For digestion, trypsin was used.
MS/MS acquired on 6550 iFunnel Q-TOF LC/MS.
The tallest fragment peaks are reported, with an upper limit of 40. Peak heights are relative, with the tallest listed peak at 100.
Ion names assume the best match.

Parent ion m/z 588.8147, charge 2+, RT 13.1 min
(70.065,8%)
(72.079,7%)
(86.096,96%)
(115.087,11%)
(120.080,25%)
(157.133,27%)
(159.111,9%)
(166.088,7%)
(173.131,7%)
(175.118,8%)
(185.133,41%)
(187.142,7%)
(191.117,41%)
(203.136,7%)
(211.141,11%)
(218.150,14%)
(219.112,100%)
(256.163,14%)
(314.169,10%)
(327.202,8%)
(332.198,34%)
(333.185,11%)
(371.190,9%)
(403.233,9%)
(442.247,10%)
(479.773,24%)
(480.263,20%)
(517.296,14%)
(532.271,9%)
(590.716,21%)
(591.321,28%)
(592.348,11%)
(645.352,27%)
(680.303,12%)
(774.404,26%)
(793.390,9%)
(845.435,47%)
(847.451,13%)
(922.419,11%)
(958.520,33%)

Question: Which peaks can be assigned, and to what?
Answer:
  218.15 y2 +AK
  517.30 y5 +IAD
  645.35 y6 +Q
  774.40 y7 +E
  845.44 y8 +A
  958.52 y9 +I
  479.77 y9²⁺
  219.11 b2 +AF
  332.20 b3 +I
  403.23 b4 +A
  532.27 b5 +E
  191.12 a2
  314.17 internal-IAE
  371.19 internal-EQI
  86.10 imm. L/I
  120.08 imm. F

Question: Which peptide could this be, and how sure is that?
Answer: AFIAEQIADAK (99%)